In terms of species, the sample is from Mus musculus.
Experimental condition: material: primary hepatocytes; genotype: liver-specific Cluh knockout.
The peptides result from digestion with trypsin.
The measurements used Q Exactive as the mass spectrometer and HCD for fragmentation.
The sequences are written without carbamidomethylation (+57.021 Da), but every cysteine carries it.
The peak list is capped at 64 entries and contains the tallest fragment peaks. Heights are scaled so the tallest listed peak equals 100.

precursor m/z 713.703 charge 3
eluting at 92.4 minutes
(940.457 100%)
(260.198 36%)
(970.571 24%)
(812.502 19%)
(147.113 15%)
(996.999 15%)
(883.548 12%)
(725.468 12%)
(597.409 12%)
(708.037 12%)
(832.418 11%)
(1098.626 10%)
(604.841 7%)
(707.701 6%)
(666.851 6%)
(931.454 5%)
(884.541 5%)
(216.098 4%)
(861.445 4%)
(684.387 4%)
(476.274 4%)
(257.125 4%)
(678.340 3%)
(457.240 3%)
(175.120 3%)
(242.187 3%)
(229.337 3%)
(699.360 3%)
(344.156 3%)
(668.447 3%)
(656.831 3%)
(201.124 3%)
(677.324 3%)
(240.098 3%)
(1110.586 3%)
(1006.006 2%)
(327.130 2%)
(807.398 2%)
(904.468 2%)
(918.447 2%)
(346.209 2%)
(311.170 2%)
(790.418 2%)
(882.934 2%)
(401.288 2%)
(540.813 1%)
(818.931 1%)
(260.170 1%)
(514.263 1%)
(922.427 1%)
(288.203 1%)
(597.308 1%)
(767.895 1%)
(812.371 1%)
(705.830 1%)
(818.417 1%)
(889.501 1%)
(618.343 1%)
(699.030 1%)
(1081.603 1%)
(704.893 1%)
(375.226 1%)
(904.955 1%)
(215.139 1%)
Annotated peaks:
m/z 147.113: y1 +K
m/z 260.198: y2 +L
m/z 375.226: y3 +D
m/z 476.274: y4 +T
m/z 807.398: y7 +TTE
m/z 922.427: y8 +D
m/z 514.263: b4
m/z 677.324: b5 +Y
m/z 790.418: b6 +I
m/z 861.445: b7 +A
m/z 666.851: b11++
m/z 767.895: b13++ +TT
m/z 832.418: b14++ +E
m/z 882.934: b15++ +T
m/z 940.457: b16++ +D
m/z 996.999: b17++ +L
m/z 242.187: y2-H2O
m/z 931.454: b16-H2O++
m/z 707.701: prec-H2O+++
m/z 708.037: prec-NH3+++
Peptide call: REVEYIALSRDTTETDLK
Reliability: 0.99
Elemental formula: C91H151N25O34
Theoretical neutral mass: 2138.0855 Da
Explained intensity: 56%
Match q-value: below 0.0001
Species: Mus musculus
Observed mass: 2138.087 Da
Probable second peptide in the scan: LSQQSASGAPVLLR/2 at m/z 713.91, with y1 175.120, b2 201.124, y2 288.203, y3 401.288, b4 457.240, y5 597.409, y6 668.447, y7 725.468, y8 812.502, y10 970.571, y11 1098.626